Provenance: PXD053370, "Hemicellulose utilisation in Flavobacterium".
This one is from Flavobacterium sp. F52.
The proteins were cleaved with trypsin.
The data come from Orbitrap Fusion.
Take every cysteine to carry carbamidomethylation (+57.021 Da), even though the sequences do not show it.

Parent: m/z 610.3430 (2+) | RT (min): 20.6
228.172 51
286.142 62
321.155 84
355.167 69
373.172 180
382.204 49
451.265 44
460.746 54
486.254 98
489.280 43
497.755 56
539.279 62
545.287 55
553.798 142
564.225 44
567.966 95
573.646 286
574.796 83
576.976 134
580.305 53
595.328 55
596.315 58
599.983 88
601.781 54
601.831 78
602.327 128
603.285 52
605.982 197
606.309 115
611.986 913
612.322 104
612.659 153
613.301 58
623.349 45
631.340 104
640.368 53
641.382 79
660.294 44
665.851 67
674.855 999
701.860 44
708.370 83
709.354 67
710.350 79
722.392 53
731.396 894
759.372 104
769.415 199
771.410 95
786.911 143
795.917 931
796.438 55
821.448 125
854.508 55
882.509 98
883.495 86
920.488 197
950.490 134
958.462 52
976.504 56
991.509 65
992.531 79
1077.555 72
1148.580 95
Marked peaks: y2-NH3 at 321.155, b3-NH3 at 382.204, y3 at 451.265, y8-NH3²⁺ at 545.287, y8²⁺ at 553.798, y4 at 580.305, precursor-NH3²⁺ at 601.831, b5-NH3 at 623.349, b5 at 640.368, y5 at 708.370, b6 at 769.415, y6 at 821.448, a7 at 854.508, b7 at 882.509, y7 at 950.490
Best hit: IREIQEIYR
Confidence in the match: probable
Competing matches: none
Molecular formula: C54H90N16O16 | Calculated mass: 1218.6721 Da | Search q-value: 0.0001 | Order not fixed by the main ion series: Y8-R9